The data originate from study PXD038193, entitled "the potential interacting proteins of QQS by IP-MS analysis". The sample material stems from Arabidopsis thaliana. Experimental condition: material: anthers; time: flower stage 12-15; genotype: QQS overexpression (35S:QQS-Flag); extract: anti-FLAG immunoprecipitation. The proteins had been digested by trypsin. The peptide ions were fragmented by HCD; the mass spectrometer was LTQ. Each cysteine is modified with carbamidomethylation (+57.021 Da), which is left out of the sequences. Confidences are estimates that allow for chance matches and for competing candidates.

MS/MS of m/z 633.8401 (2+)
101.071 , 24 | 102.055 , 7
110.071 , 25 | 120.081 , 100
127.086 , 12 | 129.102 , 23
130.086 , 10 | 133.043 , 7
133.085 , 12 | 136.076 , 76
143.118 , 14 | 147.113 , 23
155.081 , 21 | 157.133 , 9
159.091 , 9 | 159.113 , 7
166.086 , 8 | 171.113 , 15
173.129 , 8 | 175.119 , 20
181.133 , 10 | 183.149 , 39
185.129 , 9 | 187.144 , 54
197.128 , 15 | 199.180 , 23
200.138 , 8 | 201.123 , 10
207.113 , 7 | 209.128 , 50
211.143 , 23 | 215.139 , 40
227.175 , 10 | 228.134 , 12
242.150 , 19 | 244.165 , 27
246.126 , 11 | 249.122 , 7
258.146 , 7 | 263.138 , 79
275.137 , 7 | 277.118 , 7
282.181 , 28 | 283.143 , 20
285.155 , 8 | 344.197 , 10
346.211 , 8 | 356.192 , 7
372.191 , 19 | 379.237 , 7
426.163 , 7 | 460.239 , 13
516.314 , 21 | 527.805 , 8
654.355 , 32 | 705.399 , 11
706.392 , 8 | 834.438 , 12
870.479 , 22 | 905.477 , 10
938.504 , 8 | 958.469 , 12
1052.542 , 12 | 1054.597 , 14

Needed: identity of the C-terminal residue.
It is lysine (K).

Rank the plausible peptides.
LTFAEGIQM[Oxidation]LK
Chance of being right: 0.99
Competing matches: none close

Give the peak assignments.
| m/z | ion |
|---|---|
| 120.081 | imm F |
| 187.144 | a2 |
| 215.139 | b2 |
| 101.071 | imm Q |
| 129.102 | y1-H2O |
| 147.113 | y1 |
| 197.128 | b2-H2O |
| 1052.542 | y9 |
| 834.438 | y7 |
| 705.399 | y6 |
| 344.197 | b3-H2O |
| 905.477 | y8 |
| 130.086 | y1-NH3 |
| 102.055 | imm E |

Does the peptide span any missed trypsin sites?
None were missed.

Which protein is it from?
Aspartate--tRNA ligase 1, cytoplasmic (At4g26870, Q8H104), residues 377 to 387; it is shared, with other genes numbering 2.